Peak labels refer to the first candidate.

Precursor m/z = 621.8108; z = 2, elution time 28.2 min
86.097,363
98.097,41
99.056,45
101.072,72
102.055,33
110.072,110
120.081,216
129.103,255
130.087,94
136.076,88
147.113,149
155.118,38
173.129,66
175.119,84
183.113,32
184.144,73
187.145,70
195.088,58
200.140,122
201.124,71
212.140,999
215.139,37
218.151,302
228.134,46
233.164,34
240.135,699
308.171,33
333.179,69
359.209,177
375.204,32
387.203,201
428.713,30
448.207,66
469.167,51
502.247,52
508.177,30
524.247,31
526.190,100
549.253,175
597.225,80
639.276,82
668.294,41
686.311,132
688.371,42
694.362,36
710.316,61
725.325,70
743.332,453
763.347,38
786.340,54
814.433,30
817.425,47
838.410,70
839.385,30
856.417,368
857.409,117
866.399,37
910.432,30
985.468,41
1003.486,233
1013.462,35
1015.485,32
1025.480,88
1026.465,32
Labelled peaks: -
Peptide: no reliable match

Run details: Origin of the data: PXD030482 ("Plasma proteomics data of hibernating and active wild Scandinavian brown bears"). Sample source (organism): Ursus arctos arctos. Conditions of this sample: material: blood plasma (EDTA); extract: 50K MWCO filter permeate. Digested with trypsin. Spectra from Q Exactive HF, fragmentation method HCD.